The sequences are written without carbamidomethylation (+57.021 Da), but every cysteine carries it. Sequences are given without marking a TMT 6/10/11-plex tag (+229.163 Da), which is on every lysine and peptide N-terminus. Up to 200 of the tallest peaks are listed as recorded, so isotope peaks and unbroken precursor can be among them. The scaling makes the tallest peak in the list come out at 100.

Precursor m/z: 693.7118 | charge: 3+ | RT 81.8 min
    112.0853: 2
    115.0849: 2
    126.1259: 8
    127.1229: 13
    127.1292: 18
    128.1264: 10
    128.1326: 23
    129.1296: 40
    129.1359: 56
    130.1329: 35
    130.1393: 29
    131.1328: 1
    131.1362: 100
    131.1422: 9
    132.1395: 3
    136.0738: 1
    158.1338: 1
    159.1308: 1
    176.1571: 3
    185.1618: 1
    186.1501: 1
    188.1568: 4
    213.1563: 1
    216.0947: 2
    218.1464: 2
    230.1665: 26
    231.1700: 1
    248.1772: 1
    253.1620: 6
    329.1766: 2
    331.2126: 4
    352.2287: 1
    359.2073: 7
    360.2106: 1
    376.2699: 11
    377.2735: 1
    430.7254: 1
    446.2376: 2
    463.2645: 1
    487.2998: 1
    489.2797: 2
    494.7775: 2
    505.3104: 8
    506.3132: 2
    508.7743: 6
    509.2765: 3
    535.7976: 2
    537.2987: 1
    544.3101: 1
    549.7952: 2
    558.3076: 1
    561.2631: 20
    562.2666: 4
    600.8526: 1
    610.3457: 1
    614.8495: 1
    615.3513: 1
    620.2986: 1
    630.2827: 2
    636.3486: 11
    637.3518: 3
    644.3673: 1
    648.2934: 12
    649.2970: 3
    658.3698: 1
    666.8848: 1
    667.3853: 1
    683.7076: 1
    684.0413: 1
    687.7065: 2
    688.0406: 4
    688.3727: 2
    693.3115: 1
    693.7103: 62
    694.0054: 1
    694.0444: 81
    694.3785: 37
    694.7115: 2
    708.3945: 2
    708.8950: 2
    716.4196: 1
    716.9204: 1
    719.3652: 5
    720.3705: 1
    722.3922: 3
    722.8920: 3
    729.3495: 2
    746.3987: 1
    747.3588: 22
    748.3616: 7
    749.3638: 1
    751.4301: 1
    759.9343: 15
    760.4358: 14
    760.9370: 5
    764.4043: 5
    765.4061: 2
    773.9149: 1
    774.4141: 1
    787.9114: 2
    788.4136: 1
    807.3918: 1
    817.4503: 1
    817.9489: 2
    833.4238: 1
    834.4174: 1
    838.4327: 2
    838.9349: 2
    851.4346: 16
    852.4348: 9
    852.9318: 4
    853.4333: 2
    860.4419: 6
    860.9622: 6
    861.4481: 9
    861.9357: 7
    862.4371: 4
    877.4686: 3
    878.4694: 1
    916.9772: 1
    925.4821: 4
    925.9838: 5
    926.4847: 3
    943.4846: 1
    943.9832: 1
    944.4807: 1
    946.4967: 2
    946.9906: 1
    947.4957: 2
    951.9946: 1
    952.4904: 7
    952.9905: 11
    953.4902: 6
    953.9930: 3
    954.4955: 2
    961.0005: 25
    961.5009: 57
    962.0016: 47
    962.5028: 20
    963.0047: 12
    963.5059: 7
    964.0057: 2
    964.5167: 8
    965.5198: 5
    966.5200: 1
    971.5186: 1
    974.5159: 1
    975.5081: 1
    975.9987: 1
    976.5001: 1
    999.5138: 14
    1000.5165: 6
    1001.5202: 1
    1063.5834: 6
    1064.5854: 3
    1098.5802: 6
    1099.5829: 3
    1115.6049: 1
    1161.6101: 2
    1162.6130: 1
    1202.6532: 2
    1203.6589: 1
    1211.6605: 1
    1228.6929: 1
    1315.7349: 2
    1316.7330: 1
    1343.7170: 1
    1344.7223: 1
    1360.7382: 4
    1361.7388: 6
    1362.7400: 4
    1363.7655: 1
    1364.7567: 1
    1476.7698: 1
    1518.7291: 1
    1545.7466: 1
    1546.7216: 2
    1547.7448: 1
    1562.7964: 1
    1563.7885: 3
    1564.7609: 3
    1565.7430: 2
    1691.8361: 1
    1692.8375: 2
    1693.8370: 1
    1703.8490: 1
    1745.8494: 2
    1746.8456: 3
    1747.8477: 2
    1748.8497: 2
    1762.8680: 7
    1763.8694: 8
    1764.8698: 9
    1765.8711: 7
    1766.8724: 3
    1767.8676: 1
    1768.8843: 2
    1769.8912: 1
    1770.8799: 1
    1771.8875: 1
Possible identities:
1. ESDSVLRVLSQMEK: 99%
Monoisotopic mass: 2078.1447 Da
Precursor error: -15.0 ppm
Taxon: Mus musculus
Observed mass: 2078.114 Da
Marked peaks: 376.27: y1, 505.31: y2, 253.16: y2^2, 636.35: y3, 764.40: y4, 851.43: y5, 964.52: y6, 1063.58: y7, 610.35: y8^2, 666.88: y9^2, 716.42: y10^2, 759.93: y11^2, 817.45: y12^2, 860.96: y13^2, 359.21: b1, 446.24: b2, 561.26: b3, 648.29: b4, 747.36: b5, 860.44: b6, 508.77: b7^2, 1115.60: b8, 558.31: b8^2, 1228.69: b9, 614.85: b9^2, 658.37: b10^2, 722.39: b11^2, 787.91: b12^2, 1703.85: b13, 487.30: y2-H2O, 746.40: y4-H2O, 833.42: y5-H2O, 1202.65: y8-NH3, 630.28: b4-H2O, 729.35: b5-H2O, 999.51: b7-NH3, 1098.58: b8-NH3, 549.80: b8-NH3^2, 1211.66: b9-NH3, 331.21: a1, 620.30: a4, 719.37: a5, 687.71: precursor-H2O^3, 688.04: precursor-NH3^3, 693.71: precursor^3, 185.16: int(VL-CO), 213.16: int(VL), 216.09: int(SQ), 329.18: int(LSQ), 112.09: imm. R-NH3, 230.17: whole tag, 126.13: tag reporter, 127.12: tag reporter, 127.13: tag reporter, 128.13: tag reporter, 128.13: tag reporter, 129.13: tag reporter, 129.14: tag reporter, 130.13: tag reporter, 130.14: tag reporter, 131.13: tag reporter, 131.14: tag reporter, 131.14: tag reporter, 132.14: tag reporter+i, 231.17: whole tag+i, 360.21: b1+i, 377.27: y1+i, 506.31: y2+i, 509.28: b7^2+i, 562.27: b3+i, 615.35: b9^2+i, 637.35: y3+i, 649.30: b4+i, 667.39: y9^2+i, 688.37: precursor-NH3^3+i, 694.04: precursor^3+i, 694.38: precursor^3+2i, 694.71: precursor^3+3i, 716.92: y10^2+i, 720.37: a5+i, 722.89: b11^2+i, 748.36: b5+i, 749.36: b5+2i, 760.44: y11^2+i, 760.94: y11^2+2i, 765.41: y4+i, 788.41: b12^2+i, 817.95: y12^2+i, 852.43: y5+i, 853.43: y5+2i, 965.52: y6+i, 966.52: y6+2i, 1000.52: b7-NH3+i, 1001.52: b7-NH3+2i, 1064.59: y7+i, 1099.58: b8-NH3+i, 1203.66: y8-NH3+i

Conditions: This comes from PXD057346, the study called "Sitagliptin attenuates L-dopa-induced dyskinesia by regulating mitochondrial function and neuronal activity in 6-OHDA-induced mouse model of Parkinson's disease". The sample is from Mus musculus. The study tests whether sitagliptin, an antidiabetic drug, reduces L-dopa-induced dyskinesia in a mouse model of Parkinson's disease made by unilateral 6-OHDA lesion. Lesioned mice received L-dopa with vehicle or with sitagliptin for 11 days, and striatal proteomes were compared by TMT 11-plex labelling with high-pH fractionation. Protease used: trypsin. The fragmentation method was HCD, and the measurements were made on Orbitrap Exploris 240.